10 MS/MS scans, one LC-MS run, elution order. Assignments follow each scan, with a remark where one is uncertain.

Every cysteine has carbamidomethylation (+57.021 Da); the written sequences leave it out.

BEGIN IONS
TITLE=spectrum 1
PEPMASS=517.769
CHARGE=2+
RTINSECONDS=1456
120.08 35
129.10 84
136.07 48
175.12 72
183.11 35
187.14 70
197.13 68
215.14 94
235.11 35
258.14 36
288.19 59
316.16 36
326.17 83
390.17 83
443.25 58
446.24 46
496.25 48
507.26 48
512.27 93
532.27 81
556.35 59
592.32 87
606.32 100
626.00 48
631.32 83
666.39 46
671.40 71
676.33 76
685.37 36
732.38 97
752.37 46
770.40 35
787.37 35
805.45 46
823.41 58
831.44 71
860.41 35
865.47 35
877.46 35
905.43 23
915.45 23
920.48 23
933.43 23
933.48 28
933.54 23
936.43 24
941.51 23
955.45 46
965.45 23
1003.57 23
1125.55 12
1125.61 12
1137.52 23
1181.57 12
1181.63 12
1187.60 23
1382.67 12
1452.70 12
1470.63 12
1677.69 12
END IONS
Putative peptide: unknown

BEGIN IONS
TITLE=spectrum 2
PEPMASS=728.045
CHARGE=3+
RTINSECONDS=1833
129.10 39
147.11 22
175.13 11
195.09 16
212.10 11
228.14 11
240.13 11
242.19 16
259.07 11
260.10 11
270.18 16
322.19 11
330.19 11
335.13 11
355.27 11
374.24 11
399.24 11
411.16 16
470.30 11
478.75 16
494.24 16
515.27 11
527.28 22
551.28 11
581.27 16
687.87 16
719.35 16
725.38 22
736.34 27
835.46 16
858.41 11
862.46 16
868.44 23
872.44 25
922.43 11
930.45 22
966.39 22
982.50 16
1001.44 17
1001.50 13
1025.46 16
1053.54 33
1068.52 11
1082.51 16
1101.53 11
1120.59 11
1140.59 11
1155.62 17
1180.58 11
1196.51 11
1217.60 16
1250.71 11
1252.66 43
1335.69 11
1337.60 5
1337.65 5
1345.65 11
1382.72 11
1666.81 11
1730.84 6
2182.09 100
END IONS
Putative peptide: LKIENGQM(+15.99)PSVTHLDEVQK, 90%
Theoretical neutral mass: 2181.1100 Da
Backbone bonds with an ion: 7 of 18
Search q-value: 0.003
Protein match: Uncharacterized protein LOC109057295 (LOC109057295, A0A9Q9V1F2)
Peak identities: 129.10 y1-18, 147.11 y1, 242.19 b2, 355.27 b3, 374.24 y3, 868.44 y7, 1155.62 y10, 1252.66 y11, 1335.69 y12-64

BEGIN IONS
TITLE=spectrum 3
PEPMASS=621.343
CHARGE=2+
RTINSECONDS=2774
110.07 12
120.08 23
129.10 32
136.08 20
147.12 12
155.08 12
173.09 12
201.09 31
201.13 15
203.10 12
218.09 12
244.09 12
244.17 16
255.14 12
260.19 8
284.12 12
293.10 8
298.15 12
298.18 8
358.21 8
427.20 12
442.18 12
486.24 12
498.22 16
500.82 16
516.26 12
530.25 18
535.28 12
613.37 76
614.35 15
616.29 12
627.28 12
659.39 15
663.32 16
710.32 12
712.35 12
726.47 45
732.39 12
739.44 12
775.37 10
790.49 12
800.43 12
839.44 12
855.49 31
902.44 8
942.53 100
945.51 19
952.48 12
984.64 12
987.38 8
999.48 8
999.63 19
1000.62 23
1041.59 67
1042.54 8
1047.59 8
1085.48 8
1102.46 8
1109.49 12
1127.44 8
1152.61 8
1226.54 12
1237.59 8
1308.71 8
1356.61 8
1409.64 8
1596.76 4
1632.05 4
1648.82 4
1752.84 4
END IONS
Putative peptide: AEVSELPEIVR, 70%; alternatively anything else, 30%
Peak identities: 173.09 a2, 201.09 b2, 298.18 y5-18^2, 498.22 b5-18, 613.37 y5, 855.49 y7, 942.53 y8, 1041.59 y9, 1152.61 y10-18

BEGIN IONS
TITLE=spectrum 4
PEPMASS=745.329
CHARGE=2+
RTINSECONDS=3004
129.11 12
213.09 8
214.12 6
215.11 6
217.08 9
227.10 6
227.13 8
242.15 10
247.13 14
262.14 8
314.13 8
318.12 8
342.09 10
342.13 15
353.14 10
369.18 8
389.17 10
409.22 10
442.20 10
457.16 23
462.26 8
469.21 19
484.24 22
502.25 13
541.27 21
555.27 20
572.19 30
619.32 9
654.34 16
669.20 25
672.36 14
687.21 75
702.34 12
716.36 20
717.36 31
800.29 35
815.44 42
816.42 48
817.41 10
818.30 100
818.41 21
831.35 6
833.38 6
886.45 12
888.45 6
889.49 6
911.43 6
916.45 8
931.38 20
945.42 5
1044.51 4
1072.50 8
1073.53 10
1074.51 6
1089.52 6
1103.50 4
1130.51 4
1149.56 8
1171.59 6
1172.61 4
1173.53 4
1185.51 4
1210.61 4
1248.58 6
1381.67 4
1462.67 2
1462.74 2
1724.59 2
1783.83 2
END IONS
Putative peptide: VASETALPDEDDDL, 60%; alternatively anything else, 40%
Peak identities: 247.13 y2, 342.13 internal PDE, 369.18 b4-18, 457.16 internal PDED, 541.27 b6-18, 654.34 b7-18, 672.36 b7, 687.21 internal PDEDDD, 800.29 y7-18, 818.30 y7, 931.38 y8

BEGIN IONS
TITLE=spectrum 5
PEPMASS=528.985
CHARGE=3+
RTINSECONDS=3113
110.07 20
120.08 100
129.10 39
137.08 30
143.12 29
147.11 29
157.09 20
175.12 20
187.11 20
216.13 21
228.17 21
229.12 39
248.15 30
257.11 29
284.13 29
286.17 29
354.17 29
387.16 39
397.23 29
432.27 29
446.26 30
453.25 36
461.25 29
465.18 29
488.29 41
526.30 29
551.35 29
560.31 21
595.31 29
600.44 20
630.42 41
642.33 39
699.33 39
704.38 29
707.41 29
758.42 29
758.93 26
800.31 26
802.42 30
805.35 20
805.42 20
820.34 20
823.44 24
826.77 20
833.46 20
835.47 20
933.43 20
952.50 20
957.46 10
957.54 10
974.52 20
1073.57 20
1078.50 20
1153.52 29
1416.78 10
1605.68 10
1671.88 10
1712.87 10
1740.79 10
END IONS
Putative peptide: unidentified

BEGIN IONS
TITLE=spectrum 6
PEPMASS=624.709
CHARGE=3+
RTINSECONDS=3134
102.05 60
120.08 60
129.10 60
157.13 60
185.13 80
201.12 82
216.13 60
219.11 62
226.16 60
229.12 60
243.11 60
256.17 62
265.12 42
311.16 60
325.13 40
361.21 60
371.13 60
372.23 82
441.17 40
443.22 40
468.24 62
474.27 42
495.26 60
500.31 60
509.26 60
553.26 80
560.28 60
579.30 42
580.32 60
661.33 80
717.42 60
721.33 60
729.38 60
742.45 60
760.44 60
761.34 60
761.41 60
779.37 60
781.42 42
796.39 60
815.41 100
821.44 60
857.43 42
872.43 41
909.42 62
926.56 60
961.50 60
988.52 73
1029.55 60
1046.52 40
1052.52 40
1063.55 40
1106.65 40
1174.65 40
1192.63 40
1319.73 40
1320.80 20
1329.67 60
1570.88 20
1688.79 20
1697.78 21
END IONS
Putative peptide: LAAAILGGVDQIHIKPGAK, 55%; alternatively anything else, 45%
Peak identities: 157.13 a2, 185.13 b2, 256.17 b3, 372.23 y4, 500.31 y5, 742.45 b15-17^2, 1319.73 y13

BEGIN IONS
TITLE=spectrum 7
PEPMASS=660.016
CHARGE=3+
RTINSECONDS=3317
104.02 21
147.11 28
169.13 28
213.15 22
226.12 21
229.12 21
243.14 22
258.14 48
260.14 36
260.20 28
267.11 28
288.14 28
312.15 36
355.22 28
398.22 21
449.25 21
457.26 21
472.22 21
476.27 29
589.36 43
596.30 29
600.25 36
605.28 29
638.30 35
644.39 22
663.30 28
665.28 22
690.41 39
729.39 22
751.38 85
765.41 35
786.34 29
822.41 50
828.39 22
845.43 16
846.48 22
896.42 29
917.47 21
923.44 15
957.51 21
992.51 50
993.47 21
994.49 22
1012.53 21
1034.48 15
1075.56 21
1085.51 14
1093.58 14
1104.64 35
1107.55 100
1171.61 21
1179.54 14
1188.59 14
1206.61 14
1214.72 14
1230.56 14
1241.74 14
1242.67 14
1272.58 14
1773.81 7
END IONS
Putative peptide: DKTWKIVDGLAINDFSR, 90%
Theoretical neutral mass: 1977.0320 Da
Backbone bonds with an ion: 6 of 16
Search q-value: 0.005
Peak identities: 226.12 b2-18, 638.30 y5, 751.38 y6, 822.41 y7, 917.47 y8-18, 992.51 y9, 1107.55 y10, 1188.59 y11-18, 1206.61 y11

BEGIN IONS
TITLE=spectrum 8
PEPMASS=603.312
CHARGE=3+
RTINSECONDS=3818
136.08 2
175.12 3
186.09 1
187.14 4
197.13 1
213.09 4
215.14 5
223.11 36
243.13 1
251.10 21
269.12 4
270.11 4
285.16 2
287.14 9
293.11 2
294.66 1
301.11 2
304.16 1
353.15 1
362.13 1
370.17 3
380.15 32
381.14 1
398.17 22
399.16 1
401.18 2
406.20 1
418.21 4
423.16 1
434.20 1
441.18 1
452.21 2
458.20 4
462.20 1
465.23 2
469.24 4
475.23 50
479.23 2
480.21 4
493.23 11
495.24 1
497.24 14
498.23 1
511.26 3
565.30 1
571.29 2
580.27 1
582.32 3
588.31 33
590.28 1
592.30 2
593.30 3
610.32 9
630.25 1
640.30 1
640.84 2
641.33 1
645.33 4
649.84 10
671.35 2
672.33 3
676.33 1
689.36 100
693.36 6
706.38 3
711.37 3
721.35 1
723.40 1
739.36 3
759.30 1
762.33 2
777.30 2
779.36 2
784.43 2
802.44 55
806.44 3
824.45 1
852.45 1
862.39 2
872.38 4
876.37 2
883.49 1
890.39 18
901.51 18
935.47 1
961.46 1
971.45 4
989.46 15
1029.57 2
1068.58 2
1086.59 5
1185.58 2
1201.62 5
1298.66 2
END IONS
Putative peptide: no confident match

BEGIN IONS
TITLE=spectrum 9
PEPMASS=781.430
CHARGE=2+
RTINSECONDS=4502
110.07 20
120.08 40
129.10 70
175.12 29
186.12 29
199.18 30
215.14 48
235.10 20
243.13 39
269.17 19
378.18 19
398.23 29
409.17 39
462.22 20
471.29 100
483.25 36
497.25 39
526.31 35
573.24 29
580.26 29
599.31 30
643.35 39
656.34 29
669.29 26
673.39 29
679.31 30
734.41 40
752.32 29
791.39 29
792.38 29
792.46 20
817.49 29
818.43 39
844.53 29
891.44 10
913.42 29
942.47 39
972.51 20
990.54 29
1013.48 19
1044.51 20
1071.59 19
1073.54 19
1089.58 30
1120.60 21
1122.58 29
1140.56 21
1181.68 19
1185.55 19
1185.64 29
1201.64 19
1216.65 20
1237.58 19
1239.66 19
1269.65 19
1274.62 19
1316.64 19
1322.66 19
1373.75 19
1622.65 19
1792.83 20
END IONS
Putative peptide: unknown

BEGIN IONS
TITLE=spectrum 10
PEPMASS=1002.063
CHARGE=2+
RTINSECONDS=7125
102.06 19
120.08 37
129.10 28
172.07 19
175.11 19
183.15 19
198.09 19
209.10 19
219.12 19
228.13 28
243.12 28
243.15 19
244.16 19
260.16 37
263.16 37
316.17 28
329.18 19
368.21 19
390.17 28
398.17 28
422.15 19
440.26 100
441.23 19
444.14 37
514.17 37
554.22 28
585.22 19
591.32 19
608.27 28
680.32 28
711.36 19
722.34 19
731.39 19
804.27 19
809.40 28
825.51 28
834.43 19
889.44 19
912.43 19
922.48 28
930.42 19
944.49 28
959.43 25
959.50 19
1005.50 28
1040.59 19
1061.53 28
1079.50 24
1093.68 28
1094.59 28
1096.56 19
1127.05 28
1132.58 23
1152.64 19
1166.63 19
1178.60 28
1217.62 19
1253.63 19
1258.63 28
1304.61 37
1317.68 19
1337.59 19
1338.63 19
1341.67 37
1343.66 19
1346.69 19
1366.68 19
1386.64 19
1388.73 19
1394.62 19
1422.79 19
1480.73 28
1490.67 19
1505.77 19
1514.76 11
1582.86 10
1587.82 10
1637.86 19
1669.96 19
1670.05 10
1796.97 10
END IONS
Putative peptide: no reliable match

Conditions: Species sampled: Cyprinus carpio. Sample conditions: material: skin mucus; treatment: Ichthyophthirius multifiliis exposure by cohabitation; time: 9 days post-exposure; group: exposed 9 days. For digestion, trypsin was used. Mass spectrometer: TripleTOF 5600.